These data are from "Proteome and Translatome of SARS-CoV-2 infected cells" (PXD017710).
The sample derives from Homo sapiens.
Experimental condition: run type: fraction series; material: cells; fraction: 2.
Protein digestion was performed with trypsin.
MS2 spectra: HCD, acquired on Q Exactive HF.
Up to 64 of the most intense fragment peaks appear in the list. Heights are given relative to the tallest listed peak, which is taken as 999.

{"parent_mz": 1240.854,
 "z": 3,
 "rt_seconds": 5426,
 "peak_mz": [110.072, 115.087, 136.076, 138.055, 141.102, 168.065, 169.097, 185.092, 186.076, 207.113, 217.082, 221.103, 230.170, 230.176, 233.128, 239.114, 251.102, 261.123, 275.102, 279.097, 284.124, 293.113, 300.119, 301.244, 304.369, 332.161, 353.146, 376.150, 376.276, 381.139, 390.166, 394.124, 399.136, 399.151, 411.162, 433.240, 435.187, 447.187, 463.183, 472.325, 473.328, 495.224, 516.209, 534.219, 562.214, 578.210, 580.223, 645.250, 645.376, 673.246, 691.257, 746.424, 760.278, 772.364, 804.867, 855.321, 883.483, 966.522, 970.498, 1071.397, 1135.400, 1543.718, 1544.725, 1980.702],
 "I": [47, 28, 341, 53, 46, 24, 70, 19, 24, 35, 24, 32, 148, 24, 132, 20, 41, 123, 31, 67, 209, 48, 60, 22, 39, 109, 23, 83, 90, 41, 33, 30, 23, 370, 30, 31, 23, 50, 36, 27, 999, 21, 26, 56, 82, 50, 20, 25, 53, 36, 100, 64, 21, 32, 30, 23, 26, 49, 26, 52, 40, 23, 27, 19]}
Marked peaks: Imm-H at 110.072, Imm-Y at 136.076, int PA-CO at 141.102, int PA at 169.097, int PS at 185.092, int ES at 217.082, int HT-H2O at 221.103, tag ion at 230.170, int YP-CO at 233.128, int HT at 239.114, int DY-CO at 251.102, int YP at 261.123, b(2)-H2O at 275.102, int DY at 279.097, int PAD at 284.124, b(2) at 293.113, int PSD at 300.119, int YPA at 332.161, int YDP at 376.150, y(1) at 376.276, b(3) at 390.166, int DDY at 394.124, int PADD at 399.151, int HTGD at 411.162, y(6)-H2O 2+ at 433.240, int EAAY at 435.187, int YPAD at 447.187, int YPSD at 463.183, y(2) at 473.328, int PYAY at 495.224, int PADDY at 562.214, int PSDYD at 578.210, y(4) at 645.376, b(6)-H2O at 673.246, b(6) at 691.257, y(5) at 746.424, y(6) at 883.483, y(7)-CH4SO at 966.522, y(12)-CH4SO at 1543.718, y(12)-CH4SO iso1 at 1544.725
Matches:
- [+42.0106]-SYPADDYESEAAYDPYAYPSDYDM[+15.9949]HTGDPK[+229.1629] | 0.90
Calculated mass: 3719.5249 Da; Intensity explained: 84%; Protein's organism: Homo sapiens; Observed mass: 3719.540 Da